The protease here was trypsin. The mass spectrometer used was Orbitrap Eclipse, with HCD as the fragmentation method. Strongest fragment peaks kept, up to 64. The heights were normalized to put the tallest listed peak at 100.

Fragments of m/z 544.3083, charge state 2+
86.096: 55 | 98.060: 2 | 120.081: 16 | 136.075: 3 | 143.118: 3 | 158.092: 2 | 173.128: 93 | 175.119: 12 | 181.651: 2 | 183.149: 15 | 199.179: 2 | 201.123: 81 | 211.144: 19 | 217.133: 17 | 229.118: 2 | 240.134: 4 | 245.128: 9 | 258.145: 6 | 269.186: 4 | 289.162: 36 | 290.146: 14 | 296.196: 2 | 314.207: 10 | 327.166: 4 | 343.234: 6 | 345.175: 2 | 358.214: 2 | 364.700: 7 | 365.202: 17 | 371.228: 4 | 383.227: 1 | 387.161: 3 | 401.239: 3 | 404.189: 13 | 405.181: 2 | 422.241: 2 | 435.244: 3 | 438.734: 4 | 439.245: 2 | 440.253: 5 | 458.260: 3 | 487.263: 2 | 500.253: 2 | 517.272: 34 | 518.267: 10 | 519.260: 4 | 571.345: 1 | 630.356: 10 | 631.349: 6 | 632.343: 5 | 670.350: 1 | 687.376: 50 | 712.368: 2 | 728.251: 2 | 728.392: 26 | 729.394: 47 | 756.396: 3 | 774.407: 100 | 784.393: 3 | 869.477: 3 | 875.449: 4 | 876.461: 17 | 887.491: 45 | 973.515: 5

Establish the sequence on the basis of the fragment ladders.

The precursor, m/z 544.3083 with charge state 2+, has neutral mass 1086.602 Da.

y series, C-terminal residue first, counted from water plus a proton (19.018):
y1 175.119: +156.101 = R
y ion 289.162: +114.043 = tentatively N, or G + G
y ion 404.189: +115.027 = D
y ion 517.272: +113.083 = L/I
y ion 630.356: +113.084 = L/I
y ion 687.376: +57.020 = G
y ion 774.407: +87.031 = S
y ion 887.491: +113.084 = L/I
Whole peptide (MH+) minus the last y ion: 200.12 = a gap that could be L/I + S, or T + V

Take a proton (1.007) as the start and read the b series from the N-terminus:
b2 201.123: +200.116 = a gap that could be L/I + S, or T + V
b3 314.207: +113.084 = L/I
b4 401.239: +87.032 = S
b5 458.260: +57.021 = G
b6 571.345: +113.085 = L/I

Partial sequence: [200.116 Da]LSGLLD[114.043 Da]R. L stands for leucine or isoleucine, which have the same mass.

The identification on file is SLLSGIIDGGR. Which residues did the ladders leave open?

200.116: SL, 200.116 by calculation
114.043: GG, 114.043 by calculation
Whole peptide: calculated 1086.603 Da, measured 1086.602.

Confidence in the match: 0.99
Fragment ions:
mz,ion
175.119,y(1)
289.162,y(3)
404.189,y(4)
517.272,y(5)
630.356,y(6)
687.376,y(7)
774.407,y(8)
887.491,y(9)
201.123,b(2)
314.207,b(3)
401.239,b(4)
458.260,b(5)
571.345,b(6)
158.092,y(1)-NH3
387.161,y(4)-NH3
670.350,y(7)-NH3
756.396,y(8)-H2O
869.477,y(9)-H2O
435.244,y(9)-H2O++
296.196,b(3)-H2O
383.227,b(4)-H2O
440.253,b(5)-H2O
173.128,a(2)
229.118,internal-ID
240.134,internal-LSG-H2O
258.145,internal-LSG
371.228,internal-LLSG
86.096,immonium L/I